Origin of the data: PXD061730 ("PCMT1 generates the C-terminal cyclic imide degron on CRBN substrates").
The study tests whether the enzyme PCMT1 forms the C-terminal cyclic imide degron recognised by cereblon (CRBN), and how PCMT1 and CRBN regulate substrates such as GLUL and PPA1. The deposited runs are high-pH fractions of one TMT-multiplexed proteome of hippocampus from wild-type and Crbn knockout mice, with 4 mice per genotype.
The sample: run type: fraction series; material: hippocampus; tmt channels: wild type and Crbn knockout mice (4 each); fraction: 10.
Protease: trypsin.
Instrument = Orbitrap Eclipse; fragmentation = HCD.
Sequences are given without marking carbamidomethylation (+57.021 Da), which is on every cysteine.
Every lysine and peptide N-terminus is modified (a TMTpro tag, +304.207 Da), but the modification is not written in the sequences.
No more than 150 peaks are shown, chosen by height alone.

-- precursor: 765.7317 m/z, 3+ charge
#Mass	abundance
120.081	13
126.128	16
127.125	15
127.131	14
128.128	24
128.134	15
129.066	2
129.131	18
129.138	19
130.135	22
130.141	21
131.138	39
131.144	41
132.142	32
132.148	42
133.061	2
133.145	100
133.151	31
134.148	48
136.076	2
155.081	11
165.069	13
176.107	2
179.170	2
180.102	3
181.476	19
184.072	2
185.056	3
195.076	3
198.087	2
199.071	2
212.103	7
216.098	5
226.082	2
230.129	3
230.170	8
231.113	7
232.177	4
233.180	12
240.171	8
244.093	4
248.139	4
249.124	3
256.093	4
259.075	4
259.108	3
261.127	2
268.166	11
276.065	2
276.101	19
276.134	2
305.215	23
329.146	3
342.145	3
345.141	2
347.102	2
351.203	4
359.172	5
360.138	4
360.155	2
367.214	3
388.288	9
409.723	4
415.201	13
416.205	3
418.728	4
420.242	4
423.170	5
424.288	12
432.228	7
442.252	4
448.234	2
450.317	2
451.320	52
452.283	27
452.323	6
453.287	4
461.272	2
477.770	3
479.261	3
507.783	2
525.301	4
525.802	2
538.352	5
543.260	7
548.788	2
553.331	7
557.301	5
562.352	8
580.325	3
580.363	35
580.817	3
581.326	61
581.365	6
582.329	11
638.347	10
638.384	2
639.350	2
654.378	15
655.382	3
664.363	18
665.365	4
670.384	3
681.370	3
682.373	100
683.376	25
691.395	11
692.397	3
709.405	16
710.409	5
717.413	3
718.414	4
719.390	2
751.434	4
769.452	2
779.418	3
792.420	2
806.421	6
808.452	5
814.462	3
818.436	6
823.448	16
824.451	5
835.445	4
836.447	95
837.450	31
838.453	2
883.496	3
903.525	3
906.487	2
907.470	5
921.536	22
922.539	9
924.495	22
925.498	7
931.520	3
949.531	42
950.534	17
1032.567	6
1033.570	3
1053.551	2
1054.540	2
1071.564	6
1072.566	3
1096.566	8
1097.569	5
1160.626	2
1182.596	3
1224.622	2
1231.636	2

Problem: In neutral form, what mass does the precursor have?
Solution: 2294.173 Da, found by subtracting 1.00728 from the m/z and multiplying the difference by 3.

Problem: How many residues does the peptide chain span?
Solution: A total of 14 residues.

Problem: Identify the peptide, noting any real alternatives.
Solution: FETPGIM(+15.99)QFTNEEK [99%]

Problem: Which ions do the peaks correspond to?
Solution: [(120.081, "imm F"), (126.128, "reporter ion"), (127.125, "reporter ion"), (127.131, "reporter ion"), (128.128, "reporter ion"), (128.134, "reporter ion"), (129.131, "reporter ion"), (129.138, "reporter ion"), (130.135, "reporter ion"), (130.141, "reporter ion"), (131.138, "reporter ion"), (131.144, "reporter ion"), (132.142, "reporter ion"), (132.148, "reporter ion"), (133.145, "reporter ion"), (133.151, "reporter ion"), (134.148, "reporter ion"), (155.081, "internal PG"), (198.087, "internal TN-H2O"), (216.098, "internal TN"), (226.082, "internal NE-H2O"), (231.113, "internal FT-H2O"), (244.093, "internal NE"), (248.139, "internal QF-CO"), (249.124, "internal FT"), (261.127, "internal IM(+15.99)"), (268.166, "internal PGI"), (276.101, "internal M(+15.99)Q"), (276.134, "internal QF"), (305.215, "cleaved tag"), (345.141, "internal TNE"), (415.201, "internal PGIM(+15.99)"), (416.205, "internal PGIM(+15.99) 13C"), (423.170, "internal M(+15.99)QF"), (424.288, "a1"), (451.320, "y1"), (452.283, "b1"), (452.323, "y1 13C"), (453.287, "b1 13C"), (543.260, "internal PGIM(+15.99)Q"), (553.331, "a2"), (562.352, "y2-H2O"), (580.363, "y2"), (581.326, "b2"), (581.365, "y2 13C"), (582.329, "b2 13C"), (654.378, "a3"), (655.382, "a3 13C"), (664.363, "b3-H2O"), (665.365, "b3-H2O 13C"), (682.373, "b3"), (683.376, "b3 13C"), (691.395, "y3-H2O"), (692.397, "y3-H2O 13C"), (709.405, "y3"), (710.409, "y3 13C"), (751.434, "a4"), (779.418, "b4"), (806.421, "y4-NH3"), (808.452, "a5"), (818.436, "b5-H2O"), (823.448, "y4"), (824.451, "y4 13C"), (836.447, "b5"), (837.450, "b5 13C"), (838.453, "b5 13C2"), (906.487, "y5-H2O"), (907.470, "y5-NH3"), (921.536, "a6"), (922.539, "a6 13C"), (924.495, "y5"), (925.498, "y5 13C"), (931.520, "b6-H2O"), (949.531, "b6"), (950.534, "b6 13C"), (1032.567, "b7-CH4SO"), (1033.570, "b7-CH4SO 13C"), (1053.551, "y6-H2O"), (1054.540, "y6-NH3"), (1071.564, "y6"), (1072.566, "y6 13C"), (1096.566, "b7"), (1097.569, "b7 13C"), (1160.626, "b8-CH4SO"), (1182.596, "y7-NH3"), (1224.622, "b8")]